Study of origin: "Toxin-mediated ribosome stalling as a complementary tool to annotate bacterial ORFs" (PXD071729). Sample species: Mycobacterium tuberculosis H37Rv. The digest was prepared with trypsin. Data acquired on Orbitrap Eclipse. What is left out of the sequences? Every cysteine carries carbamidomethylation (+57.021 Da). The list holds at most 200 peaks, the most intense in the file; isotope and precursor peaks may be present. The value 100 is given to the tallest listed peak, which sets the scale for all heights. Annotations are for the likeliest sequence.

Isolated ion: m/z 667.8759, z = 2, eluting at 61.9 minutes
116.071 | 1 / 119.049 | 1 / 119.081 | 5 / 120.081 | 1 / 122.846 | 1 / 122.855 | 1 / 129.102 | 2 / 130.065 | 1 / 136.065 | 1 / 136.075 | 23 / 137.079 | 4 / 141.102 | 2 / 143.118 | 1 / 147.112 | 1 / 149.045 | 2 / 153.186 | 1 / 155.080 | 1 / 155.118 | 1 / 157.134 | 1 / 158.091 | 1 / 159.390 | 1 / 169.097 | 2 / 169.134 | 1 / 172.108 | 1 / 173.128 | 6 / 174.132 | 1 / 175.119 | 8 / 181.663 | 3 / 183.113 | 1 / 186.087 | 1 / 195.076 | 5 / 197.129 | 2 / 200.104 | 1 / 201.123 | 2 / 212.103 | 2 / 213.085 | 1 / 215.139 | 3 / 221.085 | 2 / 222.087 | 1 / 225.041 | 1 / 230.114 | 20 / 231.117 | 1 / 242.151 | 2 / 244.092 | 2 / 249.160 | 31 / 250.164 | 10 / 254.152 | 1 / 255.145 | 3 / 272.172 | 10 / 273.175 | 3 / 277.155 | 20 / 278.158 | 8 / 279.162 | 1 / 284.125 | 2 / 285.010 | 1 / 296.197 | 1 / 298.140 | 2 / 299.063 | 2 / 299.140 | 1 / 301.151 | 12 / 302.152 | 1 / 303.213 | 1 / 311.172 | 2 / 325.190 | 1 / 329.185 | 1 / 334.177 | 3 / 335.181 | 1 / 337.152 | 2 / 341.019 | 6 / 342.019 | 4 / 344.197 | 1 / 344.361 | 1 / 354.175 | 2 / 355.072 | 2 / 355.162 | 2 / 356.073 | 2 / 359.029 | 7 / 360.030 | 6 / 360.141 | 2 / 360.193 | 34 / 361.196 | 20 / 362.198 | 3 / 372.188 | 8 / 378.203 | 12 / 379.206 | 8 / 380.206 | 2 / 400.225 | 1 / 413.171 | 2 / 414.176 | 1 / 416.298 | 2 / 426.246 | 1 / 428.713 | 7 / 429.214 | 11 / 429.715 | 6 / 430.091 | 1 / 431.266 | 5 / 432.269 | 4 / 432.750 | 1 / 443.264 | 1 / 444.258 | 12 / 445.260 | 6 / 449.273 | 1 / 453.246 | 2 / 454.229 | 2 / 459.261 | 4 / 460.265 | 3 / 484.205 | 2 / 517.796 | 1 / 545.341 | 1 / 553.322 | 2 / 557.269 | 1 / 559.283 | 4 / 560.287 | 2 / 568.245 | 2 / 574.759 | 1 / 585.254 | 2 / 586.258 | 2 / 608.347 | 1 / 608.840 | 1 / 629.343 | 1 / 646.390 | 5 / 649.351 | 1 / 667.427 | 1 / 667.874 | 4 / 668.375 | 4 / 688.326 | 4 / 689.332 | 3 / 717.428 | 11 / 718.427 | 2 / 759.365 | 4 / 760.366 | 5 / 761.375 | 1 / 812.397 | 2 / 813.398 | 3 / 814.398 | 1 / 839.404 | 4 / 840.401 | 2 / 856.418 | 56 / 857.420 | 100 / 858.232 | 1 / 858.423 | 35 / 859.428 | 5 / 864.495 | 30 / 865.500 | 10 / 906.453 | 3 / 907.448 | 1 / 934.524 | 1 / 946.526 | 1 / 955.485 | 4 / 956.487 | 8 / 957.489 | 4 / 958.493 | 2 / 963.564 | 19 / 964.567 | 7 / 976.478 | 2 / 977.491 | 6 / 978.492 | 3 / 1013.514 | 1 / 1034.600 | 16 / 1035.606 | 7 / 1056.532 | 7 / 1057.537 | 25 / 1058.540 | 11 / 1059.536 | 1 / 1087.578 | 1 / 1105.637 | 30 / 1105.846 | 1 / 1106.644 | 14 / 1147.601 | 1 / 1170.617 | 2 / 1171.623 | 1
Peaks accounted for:
175.119	y1 +R
303.213	y2 +K
416.298	y3 +L
545.341	y4 +E
646.390	y5 +T
717.428	y6 +A
864.495	y7 +F
432.750	y7 2+
963.564	y8 +V
1034.600	y9 +A
1105.637	y10 +A
553.322	y10 2+
230.114	b2 +TQ
301.151	b3 +A
372.188	b4 +A
158.091	y1-NH3
608.347	y11-H2O 2+
608.840	y11-NH3 2+
212.103	b2-H2O
213.085	b2-NH3
284.125	b3-NH3
354.175	b4-H2O
355.162	b4-NH3
453.246	b5-H2O
454.229	b5-NH3
667.874	precursor 2+
242.151	internal AAV
120.081	imm F
231.117	b2 M+1
302.152	b3 M+1
668.375	precursor 2+ M+1
718.427	y6 M+1
865.500	y7 M+1
964.567	y8 M+1
1035.606	y9 M+1
1106.644	y10 M+1
Shortlist:
* TQAAVFATELKR	99%
Modifications: none; Molecular formula: C59H99N17O18; Calculated monoisotopic mass: 1333.7354 Da; Precursor mass error: +1.4 ppm; Taxon: Mycobacterium tuberculosis; Neutral mass: 1333.737 Da
Likely co-fragmented peptide: YLTVPAEDATPR [z=2] - y2 272.172, b2 277.155, b3 378.203, y4 444.258, y5 559.283, y6 688.326, y7 759.365, y8 856.418, y9 955.485, y10 1056.532